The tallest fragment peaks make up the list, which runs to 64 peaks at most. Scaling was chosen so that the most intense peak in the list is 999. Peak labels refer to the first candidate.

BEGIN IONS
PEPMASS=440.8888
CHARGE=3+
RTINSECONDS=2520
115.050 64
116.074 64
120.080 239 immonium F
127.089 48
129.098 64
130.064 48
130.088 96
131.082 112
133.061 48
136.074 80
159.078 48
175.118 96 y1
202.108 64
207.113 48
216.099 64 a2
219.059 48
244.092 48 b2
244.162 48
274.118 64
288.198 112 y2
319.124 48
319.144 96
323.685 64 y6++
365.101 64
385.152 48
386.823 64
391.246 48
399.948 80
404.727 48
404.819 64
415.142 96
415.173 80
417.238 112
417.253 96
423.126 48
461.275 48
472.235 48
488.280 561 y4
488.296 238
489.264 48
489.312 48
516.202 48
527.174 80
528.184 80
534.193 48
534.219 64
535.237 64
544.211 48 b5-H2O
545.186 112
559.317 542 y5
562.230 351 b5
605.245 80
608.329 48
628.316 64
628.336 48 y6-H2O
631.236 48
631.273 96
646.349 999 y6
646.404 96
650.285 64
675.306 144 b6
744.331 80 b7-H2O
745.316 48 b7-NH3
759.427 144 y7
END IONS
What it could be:
* DQNGFISAAELR 99%
Modifications: none | Formula: C56H89N17O20 | Theoretical neutral mass: 1319.6470 Da | Intensity explained: 52% | Bond coverage: 7 of 11 | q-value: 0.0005 | Residues the ladder does not order: D1-Q2, N3-F5, A9-E10

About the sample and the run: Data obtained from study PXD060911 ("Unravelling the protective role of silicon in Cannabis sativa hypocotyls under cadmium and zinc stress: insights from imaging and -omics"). Sample species: Cannabis sativa. Conditions of this sample: material: hypocotyl; treatment: cadmium + silicon. The proteins underwent trypsin digestion. Note that the data were acquired on TripleTOF 6600 with CID fragmentation.